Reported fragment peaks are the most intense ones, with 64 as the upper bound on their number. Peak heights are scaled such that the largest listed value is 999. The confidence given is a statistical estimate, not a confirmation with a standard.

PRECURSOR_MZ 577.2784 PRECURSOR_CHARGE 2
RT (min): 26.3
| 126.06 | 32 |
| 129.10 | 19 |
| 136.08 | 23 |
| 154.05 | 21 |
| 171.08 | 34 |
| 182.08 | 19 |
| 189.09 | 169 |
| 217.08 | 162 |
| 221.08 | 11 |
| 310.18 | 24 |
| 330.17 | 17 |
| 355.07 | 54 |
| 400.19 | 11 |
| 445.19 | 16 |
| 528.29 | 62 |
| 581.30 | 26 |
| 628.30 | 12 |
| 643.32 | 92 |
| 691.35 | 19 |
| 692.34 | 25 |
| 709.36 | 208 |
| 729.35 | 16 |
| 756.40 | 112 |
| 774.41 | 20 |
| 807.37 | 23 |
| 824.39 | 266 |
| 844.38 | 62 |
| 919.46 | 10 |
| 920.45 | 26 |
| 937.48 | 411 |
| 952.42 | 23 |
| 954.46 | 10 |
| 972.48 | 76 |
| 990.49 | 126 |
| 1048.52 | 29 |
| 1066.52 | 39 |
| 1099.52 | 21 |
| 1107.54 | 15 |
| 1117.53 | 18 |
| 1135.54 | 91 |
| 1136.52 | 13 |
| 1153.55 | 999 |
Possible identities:
1. SEIDQRDKY: 0.99
PTMs: none
Chemical formula: C48H76N14O19
Calculated monoisotopic mass: 1152.5411 Da
Precursor mass error: +1.0 ppm
Explained intensity: 79%
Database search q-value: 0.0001
Observed mass: 1152.542 Da
Interpreted peaks: 1153.55 prec, 937.48 y7, 824.39 y6, 709.36 y5, 189.09 a2, 217.08 b2, 972.48 b8, 528.29 int. QRDK, 844.38 b7, 1066.52 y8, 581.30 y4, 920.45 y7-NH3, 692.34 y5-NH3, 310.18 y2, 807.37 y6-NH3, 136.08 imm Y, 182.08 y1, 691.35 y5-H2O, 330.17 b3, 729.35 b6, 445.19 b4, 400.19 int. DQR, 919.46 y7-H2O, 954.46 b8-H2O

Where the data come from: The specimen is from Homo sapiens. Sample details: material: primary tumor tissue (sigmoid colon); clinical group: colon adenocarcinoma; extract: HLA class I peptides (W6/32 immunoprecipitation). Data were acquired on peptides that had not been treated with a protease. Mass spectrometer used: Orbitrap Ascend.